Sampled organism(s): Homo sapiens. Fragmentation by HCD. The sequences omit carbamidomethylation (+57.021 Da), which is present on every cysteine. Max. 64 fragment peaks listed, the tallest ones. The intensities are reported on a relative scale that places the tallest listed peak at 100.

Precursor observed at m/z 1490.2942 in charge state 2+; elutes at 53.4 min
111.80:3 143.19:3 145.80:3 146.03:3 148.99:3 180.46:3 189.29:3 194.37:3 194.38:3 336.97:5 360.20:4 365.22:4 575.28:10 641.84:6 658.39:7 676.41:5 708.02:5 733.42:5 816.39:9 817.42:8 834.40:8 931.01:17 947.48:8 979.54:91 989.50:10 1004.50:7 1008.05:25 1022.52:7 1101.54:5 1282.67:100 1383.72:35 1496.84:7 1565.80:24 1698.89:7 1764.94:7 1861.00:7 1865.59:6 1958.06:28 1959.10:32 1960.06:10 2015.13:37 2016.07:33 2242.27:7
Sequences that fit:
- FSGTASTSLLGPPPGLLTPPVATELSQNAR (fairly high)
Elemental formula: C132H215N35O43 | Monoisotopic mass: 2978.5713 Da | Error: +0.9 ppm | Explained intensity: 59% | Protein's organism: Homo sapiens
Ions assigned:
360.20,y3
575.28,y5
817.42,y7
834.40,b9-H2O
931.01,y18²⁺
947.48,b10-H2O
979.54,y19²⁺
989.50,y9
1004.50,b11-H2O
1008.05,y20²⁺
1022.52,b11
1282.67,y12
1383.72,y13
1861.00,y18
1958.06,y19